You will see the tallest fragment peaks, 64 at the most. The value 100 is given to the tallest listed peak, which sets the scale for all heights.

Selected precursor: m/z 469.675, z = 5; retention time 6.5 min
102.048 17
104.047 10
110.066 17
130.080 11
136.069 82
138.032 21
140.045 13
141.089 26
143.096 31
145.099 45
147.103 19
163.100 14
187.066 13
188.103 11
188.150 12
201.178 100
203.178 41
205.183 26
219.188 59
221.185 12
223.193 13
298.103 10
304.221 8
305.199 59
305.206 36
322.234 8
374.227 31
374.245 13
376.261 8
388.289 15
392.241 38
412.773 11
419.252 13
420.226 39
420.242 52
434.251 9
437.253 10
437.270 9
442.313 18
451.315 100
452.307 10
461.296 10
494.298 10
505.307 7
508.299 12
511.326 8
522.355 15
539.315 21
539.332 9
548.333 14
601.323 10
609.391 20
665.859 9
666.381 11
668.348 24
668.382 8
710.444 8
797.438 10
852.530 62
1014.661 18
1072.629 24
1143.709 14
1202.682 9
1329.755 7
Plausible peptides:
1) (itraq8)-DK(itraq8)YGEEMK(itraq8)K(itraq8) - very high, 99%
Modified residues: an iTRAQ 8-plex tag on the N-terminus, an iTRAQ 8-plex tag on K2, an iTRAQ 8-plex tag on K8 and an iTRAQ 8-plex tag on K9
Chemical formula: C76[13C]28H174N24[15N]4O29S
Monoisotopic mass: 2343.3543 Da
Bonds covered: 8 of 8
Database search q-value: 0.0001
Neutral mass: 2343.339 Da
Residues the ladder does not order: none
Annotated peaks: 392.241 a_1, 420.242 b_1, 442.313 y_2²⁺, 451.315 y_1, 508.299 b_3²⁺, 665.859 b_6²⁺, 852.530 b_2, 1014.661 y_3, 1072.629 b_4, 1143.709 y_4, 1329.755 y_6

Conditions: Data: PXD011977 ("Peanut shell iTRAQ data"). The sample analysed here came from Arachis hypogaea. Conditions of this sample: run type: fraction series; material: shell; extract: high-pH reversed-phase peptide fraction; itraq channels: mixed treatment conditions. The proteins underwent trypsin digestion. Measurements were performed with TripleTOF 5600 as the instrument.